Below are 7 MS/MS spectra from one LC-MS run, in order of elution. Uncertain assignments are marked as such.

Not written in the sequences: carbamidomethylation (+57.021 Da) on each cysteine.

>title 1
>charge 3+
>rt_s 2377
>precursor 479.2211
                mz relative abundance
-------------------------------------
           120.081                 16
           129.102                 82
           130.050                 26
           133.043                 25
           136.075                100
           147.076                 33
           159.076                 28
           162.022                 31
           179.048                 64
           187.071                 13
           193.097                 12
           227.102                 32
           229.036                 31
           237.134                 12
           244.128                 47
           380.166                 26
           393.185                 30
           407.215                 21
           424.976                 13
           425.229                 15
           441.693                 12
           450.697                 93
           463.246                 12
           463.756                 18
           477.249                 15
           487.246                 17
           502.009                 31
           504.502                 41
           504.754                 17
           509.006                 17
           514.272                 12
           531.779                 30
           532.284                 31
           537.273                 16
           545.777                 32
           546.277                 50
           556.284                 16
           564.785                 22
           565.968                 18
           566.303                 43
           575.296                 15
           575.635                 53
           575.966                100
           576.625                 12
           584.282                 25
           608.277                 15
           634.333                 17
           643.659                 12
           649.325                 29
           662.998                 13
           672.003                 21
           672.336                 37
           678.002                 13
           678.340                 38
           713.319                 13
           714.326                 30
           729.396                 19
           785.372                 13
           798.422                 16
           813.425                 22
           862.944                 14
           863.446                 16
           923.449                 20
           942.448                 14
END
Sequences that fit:
* KTVFAEHISDEC 0.90
Fragment assignments:
120.081: Imm-F
133.043: Imm-C(cam)
179.048: y1
407.215: b7^2
463.756: b8^2
564.785: b10^2
813.425: b7

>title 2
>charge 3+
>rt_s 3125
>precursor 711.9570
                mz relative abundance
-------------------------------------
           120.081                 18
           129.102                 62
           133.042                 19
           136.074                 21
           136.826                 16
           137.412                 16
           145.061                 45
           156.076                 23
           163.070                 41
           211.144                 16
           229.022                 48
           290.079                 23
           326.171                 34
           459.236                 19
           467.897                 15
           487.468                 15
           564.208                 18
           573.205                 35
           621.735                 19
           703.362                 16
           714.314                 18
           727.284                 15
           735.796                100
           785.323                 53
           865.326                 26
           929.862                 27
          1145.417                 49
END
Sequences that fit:
* KHTGCCGDNDPIDVCEIGS 0.90
Fragment assignments:
133.042: Imm-C(cam)
145.061: y2-H2O
163.070: y2
211.144: PI internal
290.079: CE internal
326.171: DPI internal
564.208: b10-H2O^2
573.205: b10^2
621.735: b11^2
714.314: PIDVCE internal
727.284: b13-NH3^2
735.796: b13^2
785.323: b14^2
865.326: b15^2
929.862: b16^2
1145.417: b10

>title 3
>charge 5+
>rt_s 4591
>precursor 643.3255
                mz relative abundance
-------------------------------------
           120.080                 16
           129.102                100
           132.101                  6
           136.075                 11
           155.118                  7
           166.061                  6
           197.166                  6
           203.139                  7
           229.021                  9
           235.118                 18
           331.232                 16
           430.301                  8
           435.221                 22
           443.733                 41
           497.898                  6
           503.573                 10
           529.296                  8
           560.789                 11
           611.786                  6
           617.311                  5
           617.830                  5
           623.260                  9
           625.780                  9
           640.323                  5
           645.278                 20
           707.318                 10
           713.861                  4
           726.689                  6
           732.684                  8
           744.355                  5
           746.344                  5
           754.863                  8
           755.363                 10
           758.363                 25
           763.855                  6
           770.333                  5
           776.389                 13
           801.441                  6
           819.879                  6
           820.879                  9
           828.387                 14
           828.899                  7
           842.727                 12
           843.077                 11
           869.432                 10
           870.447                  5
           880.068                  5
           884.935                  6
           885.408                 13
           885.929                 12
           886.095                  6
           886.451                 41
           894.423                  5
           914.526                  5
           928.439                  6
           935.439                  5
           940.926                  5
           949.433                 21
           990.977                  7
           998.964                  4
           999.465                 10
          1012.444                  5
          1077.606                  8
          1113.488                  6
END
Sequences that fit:
* KLATDKNDPHLCDFIETHYLNEQVKAI 0.99
Fragment assignments:
120.080: Imm-F
132.101: y1
136.075: Imm-Y
203.139: y2
235.118: PH internal
331.232: y3
430.301: y4
435.221: b8-NH3^2
443.733: b8^2
503.573: b13^3
529.296: b5
560.789: b10^2
623.260: PHLCD internal
713.861: y12-H2O^2
746.344: b13-NH3^2
754.863: b13^2
755.363: b13^2+i
776.389: y19^3
801.441: y7
819.879: b14-NH3^2
828.387: b14^2
842.727: b21^3
869.432: b8-NH3
884.935: b15^2
886.451: b8
914.526: y8
928.439: b23^3
990.977: b17-H2O^2

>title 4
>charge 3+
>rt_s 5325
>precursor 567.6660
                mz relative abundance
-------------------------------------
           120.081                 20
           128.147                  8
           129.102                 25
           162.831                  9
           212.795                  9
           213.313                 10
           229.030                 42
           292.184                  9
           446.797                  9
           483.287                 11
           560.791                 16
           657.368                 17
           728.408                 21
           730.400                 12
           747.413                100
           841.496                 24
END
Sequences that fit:
* KLIGNMALLPIRSQF 0.90
Fragment assignments:
120.081: Imm-F
657.368: b6
728.408: b7
730.400: y13^2
747.413: y6
841.496: b8

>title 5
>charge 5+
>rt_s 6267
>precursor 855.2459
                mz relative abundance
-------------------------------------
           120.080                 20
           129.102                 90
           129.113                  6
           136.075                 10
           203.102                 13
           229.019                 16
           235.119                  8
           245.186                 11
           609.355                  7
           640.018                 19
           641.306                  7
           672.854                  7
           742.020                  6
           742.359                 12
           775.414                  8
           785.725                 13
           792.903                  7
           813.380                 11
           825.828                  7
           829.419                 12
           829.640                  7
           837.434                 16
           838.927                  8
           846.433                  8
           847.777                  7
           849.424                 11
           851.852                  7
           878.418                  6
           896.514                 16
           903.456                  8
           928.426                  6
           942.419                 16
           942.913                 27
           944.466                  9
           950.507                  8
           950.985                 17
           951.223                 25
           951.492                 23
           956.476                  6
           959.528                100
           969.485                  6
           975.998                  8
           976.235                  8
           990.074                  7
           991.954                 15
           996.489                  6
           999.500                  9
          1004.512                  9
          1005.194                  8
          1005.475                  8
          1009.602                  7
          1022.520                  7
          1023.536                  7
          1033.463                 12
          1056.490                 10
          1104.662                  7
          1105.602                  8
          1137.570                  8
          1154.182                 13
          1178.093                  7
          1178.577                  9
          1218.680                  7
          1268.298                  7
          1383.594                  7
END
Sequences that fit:
* KLNQALLDLHALGSARTDPHLCDFLETHFLDEEVKLI 0.60
Fragment assignments:
120.080: Imm-F
129.113: Imm-R
245.186: y2
609.355: b11^2
640.018: b18^3
785.725: y19^3
851.852: parent-NH3^5
896.514: b8
950.507: b18-H2O^2
959.528: b18^2
1009.602: b9
1105.602: y9
1178.093: y19^2

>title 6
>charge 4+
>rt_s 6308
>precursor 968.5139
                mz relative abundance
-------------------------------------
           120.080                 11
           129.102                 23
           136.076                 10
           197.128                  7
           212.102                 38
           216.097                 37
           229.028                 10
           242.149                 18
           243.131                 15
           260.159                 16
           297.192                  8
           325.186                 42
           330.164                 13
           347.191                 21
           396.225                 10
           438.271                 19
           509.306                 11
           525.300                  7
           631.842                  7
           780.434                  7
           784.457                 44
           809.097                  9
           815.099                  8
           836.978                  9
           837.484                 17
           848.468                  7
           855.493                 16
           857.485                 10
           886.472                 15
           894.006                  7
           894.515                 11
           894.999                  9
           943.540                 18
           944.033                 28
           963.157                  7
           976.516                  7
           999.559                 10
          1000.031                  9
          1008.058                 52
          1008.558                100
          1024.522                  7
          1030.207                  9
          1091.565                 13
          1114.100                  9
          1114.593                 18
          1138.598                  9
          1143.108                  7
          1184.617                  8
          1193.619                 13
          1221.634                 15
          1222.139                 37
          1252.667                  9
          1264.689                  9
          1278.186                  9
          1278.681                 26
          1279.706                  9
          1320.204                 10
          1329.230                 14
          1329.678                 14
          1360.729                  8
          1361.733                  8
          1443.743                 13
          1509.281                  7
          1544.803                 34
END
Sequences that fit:
* KRFSMVVQDGIVKALNVEPDGTGLTCSLAPNIISQL 0.90
Fragment assignments:
120.080: Imm-F
216.097: GTG internal
242.149: y2-H2O
243.131: y2-NH3
260.159: y2
325.186: PNI internal
330.164: y3-NH3
347.191: y3
396.225: LAPN internal
438.271: PNII internal
525.300: PNIIS internal
780.434: b14^2
784.457: y7
836.978: b15^2
837.484: y8-H2O
848.468: b7
855.493: y8
894.006: b16^2
894.515: b16^2+i
943.540: b17^2
999.559: b18-NH3^2
1008.058: b18^2
1008.558: b18^2+i
1091.565: b9
1114.100: b20^2
1114.593: b20^2+i
1184.617: b22-NH3^2
1221.634: b23^2
1222.139: b23^2+i
1278.186: b24^2
1278.681: b24^2+i
1320.204: b25-NH3^2
1360.729: b12
1361.733: b12+i
1443.743: b27-NH3^2

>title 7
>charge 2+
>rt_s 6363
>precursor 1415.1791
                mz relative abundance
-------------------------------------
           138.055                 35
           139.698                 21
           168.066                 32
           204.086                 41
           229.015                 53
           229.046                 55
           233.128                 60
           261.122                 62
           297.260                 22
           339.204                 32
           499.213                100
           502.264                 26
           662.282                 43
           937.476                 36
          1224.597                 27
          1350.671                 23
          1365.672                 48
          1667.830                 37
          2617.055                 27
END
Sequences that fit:
* KVGNVEYFGLGNSPGFPLQYYPYYG 0.60
Fragment assignments:
339.204: PLQ internal
499.213: y4
502.264: PLQY internal
662.282: y5
937.476: b8
1365.672: b13

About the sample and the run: The sample was sourced from Homo sapiens. Recorded for this sample: material: frontal cortex; clinical group: Alzheimer's disease. Proteolysis: Lys-N. Instrument = Orbitrap Eclipse; fragmentation = HCD.